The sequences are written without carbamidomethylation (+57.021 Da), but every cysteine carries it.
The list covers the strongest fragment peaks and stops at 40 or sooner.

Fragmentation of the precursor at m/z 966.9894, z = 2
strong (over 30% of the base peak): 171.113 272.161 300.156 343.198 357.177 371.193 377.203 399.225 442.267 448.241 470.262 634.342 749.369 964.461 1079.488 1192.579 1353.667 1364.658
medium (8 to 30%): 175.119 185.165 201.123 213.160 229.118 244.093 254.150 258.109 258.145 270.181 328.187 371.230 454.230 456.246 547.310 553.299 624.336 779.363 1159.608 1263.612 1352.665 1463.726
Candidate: ADIVAVTAIDSQN[Deamidated]SVATEK - 99%
Formula: C81H137N21O33; Theoretical neutral mass: 1931.9688 Da; Precursor mass error: -2.3 ppm; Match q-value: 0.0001; Measured neutral mass: 1931.964 Da; Order not shown by the fragments: A1-I3, S11-Q12, T17-K19
Explained peaks:
y3 +TEK: 377.203
y4 +A: 448.241
y5 +V: 547.310
y6 +S: 634.342
y7 +N[Deamidated]: 749.369
y9 +SQ: 964.461
y10 +D: 1079.488
y11 +I: 1192.579
y12 +A: 1263.612
y13 +T: 1364.658
y14 +V: 1463.726
b3 +ADI: 300.156
b4 +V: 399.225
b5 +A: 470.262
y2-H2O: 258.145
a3: 272.161
a4: 371.230
a5: 442.267
internal-VA: 171.113
internal-IV-CO: 185.165
internal-VT: 201.123
internal-IV: 213.160
internal-DI: 229.118
internal-QN[Deamidated]: 244.093
internal-VAV: 270.181
internal-DIV: 328.187
internal-AVTA: 343.198

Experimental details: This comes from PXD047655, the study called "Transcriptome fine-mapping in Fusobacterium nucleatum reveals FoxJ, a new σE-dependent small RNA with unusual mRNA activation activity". Species sampled: Fusobacterium nucleatum subsp. nucleatum ATCC 23726. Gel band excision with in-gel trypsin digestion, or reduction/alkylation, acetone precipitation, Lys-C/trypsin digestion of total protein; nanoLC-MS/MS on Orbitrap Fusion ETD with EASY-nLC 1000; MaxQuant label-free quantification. Sample details: strain: ATCC 23726; material: cells; genome: NZ_CP028109.1. Digest: trypsin. These are HCD spectra acquired on Orbitrap Fusion.